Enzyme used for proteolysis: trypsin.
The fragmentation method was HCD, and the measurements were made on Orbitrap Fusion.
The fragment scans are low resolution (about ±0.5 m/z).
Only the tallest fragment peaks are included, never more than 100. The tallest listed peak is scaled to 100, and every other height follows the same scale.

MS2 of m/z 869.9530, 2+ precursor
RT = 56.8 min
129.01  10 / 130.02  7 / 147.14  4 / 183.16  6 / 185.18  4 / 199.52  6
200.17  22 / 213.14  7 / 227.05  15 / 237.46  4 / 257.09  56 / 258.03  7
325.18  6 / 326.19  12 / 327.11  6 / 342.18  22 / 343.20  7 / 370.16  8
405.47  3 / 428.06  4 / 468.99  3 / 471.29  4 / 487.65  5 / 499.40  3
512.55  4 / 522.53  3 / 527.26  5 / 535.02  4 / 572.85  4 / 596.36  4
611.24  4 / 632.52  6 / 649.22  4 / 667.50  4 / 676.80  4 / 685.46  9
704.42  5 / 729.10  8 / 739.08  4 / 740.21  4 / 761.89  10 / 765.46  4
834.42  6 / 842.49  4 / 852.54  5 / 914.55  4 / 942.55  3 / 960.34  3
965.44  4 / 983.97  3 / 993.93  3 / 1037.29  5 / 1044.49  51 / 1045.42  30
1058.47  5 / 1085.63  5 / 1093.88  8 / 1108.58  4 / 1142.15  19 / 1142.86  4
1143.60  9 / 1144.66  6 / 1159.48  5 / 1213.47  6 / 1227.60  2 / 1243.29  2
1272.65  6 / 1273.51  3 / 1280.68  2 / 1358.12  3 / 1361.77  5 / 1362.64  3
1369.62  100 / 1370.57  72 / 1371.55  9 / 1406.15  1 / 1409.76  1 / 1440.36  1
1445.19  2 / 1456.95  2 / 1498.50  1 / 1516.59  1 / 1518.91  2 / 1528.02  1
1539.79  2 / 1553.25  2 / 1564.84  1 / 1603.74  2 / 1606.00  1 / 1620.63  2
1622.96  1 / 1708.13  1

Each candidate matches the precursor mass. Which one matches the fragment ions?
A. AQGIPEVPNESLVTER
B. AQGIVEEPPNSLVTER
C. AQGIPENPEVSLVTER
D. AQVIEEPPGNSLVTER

Candidate A. How many b and y ions does each candidate match? 15 for A, 11 for B, 13 for C and 8 for D.

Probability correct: 99%
Annotation:
183.16  b2-NH3
200.17  b2
257.09  b3
342.18  a4
370.16  b4
596.36  b6
685.46  y12++
704.42  y6
761.89  y14-H2O++ or y14-NH3++
834.42  y15++
1044.49  y9
1045.42  y9 13C
1143.60  y10
1144.66  y10 13C
1272.65  y11
1273.51  y11 13C
1369.62  y12
1370.57  y12 13C
1564.84  b15